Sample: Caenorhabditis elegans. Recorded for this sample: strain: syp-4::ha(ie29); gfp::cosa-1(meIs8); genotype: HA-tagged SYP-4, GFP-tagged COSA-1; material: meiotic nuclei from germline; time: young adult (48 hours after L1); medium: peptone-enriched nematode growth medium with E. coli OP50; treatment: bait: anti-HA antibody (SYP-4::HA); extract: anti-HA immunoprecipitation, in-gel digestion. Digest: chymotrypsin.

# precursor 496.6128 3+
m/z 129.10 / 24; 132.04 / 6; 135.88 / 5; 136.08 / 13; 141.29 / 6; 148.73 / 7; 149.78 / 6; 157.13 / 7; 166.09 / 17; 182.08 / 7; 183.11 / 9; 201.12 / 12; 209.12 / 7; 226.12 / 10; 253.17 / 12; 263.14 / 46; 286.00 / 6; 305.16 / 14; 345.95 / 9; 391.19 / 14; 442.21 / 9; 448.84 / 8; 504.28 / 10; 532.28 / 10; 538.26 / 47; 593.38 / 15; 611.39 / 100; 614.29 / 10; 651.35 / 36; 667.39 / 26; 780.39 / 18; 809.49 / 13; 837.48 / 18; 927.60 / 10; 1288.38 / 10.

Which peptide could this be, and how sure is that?
IRLIDPELSERF
Confidence: 0.99

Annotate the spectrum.
611.39 -> b5; 538.26 -> y4; 651.35 -> y5; 837.48 -> b7; 780.39 -> y6; 166.09 -> y1; 593.38 -> b5-H2O; 305.16 -> y2-NH3; 809.49 -> a7; 253.17 -> b2-NH3; 201.12 -> internal LS; 226.12 -> y3++; 183.11 -> internal LS-H2O